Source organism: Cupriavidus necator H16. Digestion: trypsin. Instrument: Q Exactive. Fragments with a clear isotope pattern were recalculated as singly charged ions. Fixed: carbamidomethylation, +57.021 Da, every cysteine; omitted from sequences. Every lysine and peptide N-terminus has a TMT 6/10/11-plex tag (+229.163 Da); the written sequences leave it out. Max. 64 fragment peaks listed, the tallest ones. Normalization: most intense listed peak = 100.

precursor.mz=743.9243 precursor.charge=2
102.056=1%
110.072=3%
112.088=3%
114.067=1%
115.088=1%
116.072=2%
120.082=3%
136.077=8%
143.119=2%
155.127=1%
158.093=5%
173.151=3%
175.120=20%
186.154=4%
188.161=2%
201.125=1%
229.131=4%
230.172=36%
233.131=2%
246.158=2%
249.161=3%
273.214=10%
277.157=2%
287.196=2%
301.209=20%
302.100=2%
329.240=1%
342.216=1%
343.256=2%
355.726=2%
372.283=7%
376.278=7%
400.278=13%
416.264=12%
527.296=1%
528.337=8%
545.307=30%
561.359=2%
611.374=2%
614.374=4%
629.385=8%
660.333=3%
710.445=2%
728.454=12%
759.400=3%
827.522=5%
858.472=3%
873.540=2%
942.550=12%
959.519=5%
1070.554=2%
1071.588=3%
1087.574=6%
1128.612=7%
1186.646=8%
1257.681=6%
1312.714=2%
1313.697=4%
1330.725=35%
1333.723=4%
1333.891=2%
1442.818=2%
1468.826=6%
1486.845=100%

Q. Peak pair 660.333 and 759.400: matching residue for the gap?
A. Observed 99.067, residue mass 99.068, matched to valine (V).

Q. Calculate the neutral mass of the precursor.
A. (m/z − 1.00728) × 2 = 1485.834 Da.

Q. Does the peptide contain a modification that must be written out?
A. The answer is no.

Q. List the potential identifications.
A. AVQTVVDEGLAR
Reliability: very strong, 99%
Competing matches: none found

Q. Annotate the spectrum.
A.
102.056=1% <Imm-E>
110.072=3% <unassigned>
112.088=3% <Imm-R-NH3>
114.067=1% <unassigned>
115.088=1% <unassigned>
116.072=2% <unassigned>
120.082=3% <unassigned>
136.077=8% <unassigned>
143.119=2% <unassigned>
155.127=1% <unassigned>
158.093=5% <y(1)-NH3>
173.151=3% <unassigned>
175.120=20% <y(1)>
186.154=4% <unassigned>
188.161=2% <unassigned>
201.125=1% <int TV>
229.131=4% <y(2)-NH3>
230.172=36% <cleaved tag>
233.131=2% <unassigned>
246.158=2% <y(2)>
249.161=3% <unassigned>
273.214=10% <a(1)>
277.157=2% <unassigned>
287.196=2% <unassigned>
301.209=20% <b(1)>
302.100=2% <int DEG>
329.240=1% <unassigned>
342.216=1% <y(3)-NH3>
343.256=2% <unassigned>
355.726=2% <unassigned>
372.283=7% <a(2)>
376.278=7% <unassigned>
400.278=13% <b(2)>
416.264=12% <y(4)>
527.296=1% <y(5)-H2O>
528.337=8% <b(3)>
545.307=30% <y(5)>
561.359=2% <unassigned>
611.374=2% <b(4)-H2O>
614.374=4% <unassigned>
629.385=8% <b(4)>
660.333=3% <y(6)>
710.445=2% <b(5)-H2O>
728.454=12% <b(5)>
759.400=3% <y(7)>
827.522=5% <b(6)>
858.472=3% <y(8)>
873.540=2% <unassigned>
942.550=12% <b(7)>
959.519=5% <y(9)>
1070.554=2% <y(10)-NH3>
1071.588=3% <b(8)>
1087.574=6% <y(10)>
1128.612=7% <b(9)>
1186.646=8% <y(11)>
1257.681=6% <unassigned>
1312.714=2% <unassigned>
1313.697=4% <unassigned>
1330.725=35% <unassigned>
1333.723=4% <unassigned>
1333.891=2% <unassigned>
1442.818=2% <unassigned>
1468.826=6% <unassigned>
1486.845=100% <parent>